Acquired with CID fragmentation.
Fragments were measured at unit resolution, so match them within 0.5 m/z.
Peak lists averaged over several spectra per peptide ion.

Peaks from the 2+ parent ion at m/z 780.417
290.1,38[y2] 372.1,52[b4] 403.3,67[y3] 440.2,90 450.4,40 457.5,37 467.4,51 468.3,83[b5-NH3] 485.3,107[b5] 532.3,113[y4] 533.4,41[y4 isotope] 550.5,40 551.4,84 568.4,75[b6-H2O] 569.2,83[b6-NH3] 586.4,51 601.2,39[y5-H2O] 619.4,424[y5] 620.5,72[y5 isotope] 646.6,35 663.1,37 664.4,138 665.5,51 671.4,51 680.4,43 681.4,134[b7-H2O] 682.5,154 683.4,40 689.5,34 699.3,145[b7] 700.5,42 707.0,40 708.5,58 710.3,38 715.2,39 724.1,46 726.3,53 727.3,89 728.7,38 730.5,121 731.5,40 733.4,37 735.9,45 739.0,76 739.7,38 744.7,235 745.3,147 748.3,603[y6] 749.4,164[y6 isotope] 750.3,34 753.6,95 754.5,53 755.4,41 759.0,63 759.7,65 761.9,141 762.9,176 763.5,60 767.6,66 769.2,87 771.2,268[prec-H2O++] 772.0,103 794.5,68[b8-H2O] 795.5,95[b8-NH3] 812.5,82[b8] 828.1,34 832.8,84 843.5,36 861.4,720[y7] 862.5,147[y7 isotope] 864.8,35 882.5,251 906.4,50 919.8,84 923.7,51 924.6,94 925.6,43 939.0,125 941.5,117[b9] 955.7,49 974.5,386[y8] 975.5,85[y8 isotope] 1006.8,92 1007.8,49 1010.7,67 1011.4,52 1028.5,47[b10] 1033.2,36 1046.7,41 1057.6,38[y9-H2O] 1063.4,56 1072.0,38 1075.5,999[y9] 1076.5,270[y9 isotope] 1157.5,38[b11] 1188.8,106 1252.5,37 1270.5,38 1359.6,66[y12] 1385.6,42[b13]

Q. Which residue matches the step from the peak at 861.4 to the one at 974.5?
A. The separation is 113.1, consistent with leucine or isoleucine (L/I) at residue mass 113.1.

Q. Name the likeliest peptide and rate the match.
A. LSGNITLLESEIDR
Est. probability: 99%
Also possible: -

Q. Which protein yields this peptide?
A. Structural maintenance of chromosomes protein 1 (psm1, O94383), residues 913 to 926.

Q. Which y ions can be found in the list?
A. y2, y3, y4, y5, y6, y7, y8, y9 and y12.

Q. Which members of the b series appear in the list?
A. b4, b5, b7, b8, b9, b10, b11 and b13.